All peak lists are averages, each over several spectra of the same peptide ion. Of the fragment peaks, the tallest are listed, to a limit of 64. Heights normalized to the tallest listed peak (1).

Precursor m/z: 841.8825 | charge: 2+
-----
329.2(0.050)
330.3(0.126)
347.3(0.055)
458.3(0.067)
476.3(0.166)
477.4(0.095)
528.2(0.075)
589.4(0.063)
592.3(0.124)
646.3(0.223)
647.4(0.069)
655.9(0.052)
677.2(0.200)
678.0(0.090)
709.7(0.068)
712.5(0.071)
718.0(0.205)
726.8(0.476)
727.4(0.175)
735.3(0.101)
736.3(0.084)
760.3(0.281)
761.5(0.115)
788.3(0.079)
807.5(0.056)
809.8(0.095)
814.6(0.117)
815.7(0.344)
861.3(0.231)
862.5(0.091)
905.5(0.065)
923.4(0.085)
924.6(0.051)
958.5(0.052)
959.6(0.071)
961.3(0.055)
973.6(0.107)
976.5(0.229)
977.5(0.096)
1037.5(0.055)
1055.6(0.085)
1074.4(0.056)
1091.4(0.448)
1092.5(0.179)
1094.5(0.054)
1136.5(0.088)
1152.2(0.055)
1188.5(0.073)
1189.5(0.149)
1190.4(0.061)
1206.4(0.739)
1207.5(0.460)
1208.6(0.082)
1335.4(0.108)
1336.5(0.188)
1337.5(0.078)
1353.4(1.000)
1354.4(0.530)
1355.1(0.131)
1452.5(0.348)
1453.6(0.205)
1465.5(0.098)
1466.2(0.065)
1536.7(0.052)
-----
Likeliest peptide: MVVFDDDTNGLEEAK
Est. probability: 0.99
Cleavages seen: 13 of 14; Protein: Uncharacterized hydrolase C215.10 (SPBC215.10, O94314); Organism: Schizosaccharomyces pombe; Order not fixed by the main ion series: M1-V2
Peak annotations: 329.2: y3-H2O, 330.3: b3, 347.3: y3, 458.3: y4-H2O, 476.3: y4, 589.4: y5, 592.3: b5, 646.3: y6, 647.4: y6 isotope, 677.2: y12++, 718.0: y13-H2O++, 726.8: y13++, 760.3: y7, 861.3: y8, 905.5: b8-H2O, 923.4: b8, 924.6: b8 isotope, 958.5: y9-H2O, 976.5: y9, 977.5: y9 isotope, 1037.5: b9, 1074.4: y10-NH3, 1091.4: y10, 1092.5: y10 isotope, 1094.5: b10, 1188.5: y11-H2O, 1189.5: b11-H2O or y11-NH3, 1206.4: y11, 1336.5: b12, 1337.5: b12 isotope, 1353.4: y12, 1354.4: y12 isotope, 1452.5: y13, 1453.6: y13 isotope, 1465.5: b13, 1536.7: b14

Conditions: The material is from Schizosaccharomyces pombe. Fragmentation method: CID. Fragment m/z values are accurate only to about 0.5.